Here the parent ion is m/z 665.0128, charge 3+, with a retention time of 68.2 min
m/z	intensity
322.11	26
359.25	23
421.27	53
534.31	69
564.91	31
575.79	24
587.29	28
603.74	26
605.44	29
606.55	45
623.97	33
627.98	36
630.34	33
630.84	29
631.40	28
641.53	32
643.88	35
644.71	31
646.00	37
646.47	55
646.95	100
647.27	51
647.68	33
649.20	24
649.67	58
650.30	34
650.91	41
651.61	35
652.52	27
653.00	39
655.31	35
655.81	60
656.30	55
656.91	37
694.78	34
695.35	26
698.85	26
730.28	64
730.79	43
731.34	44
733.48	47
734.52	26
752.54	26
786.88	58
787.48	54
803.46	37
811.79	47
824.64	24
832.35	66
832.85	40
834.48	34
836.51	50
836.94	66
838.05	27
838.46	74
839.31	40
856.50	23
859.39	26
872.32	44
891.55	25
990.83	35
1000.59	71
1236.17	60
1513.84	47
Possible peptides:
1. AEAVTSLTGEEATGAAIVFR: probable
Mods: none
Molecular formula: C86H141N23O31
Theoretical neutral mass: 1992.0164 Da
Precursor error: +0.1 ppm
Intensity explained: 24%
Cleavages seen: 7 of 19
Protein match: Chaperonin GroEL (groEL, B7GPR8)
Residues: 427-446
Neutral mass: 1992.017 Da
Fragment assignments: 534.31 y4 | 730.28 b16^2+ | 786.88 b17^2+ | 421.27 y3 | 836.51 b18^2+ | 811.79 y16^2+ | 733.48 y7 | 834.48 y8 | 694.78 b15^2+ | 630.84 b13^2+ | 605.44 y5 | 587.29 y5-H2O | 322.11 y2 | 752.54 y15-H2O^2+ | 734.52 y7 13C

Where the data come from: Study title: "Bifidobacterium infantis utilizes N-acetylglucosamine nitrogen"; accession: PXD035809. Species listed for the study: Bifidobacterium longum subsp. infantis and Bifidobacterium longum subsp. infantis ATCC 15697 = JCM 1222 = DSM 20088. Recorded for this sample: strain: ATCC 15697 (UMA 272); material: cells; medium: modified MRS with L-cysteine 0.03% only; time: mid-exponential phase. Proteins were proteolysed with trypsin. The instrument in this experiment was Orbitrap Fusion. Fragments were measured at unit resolution, so match them within 0.5 m/z.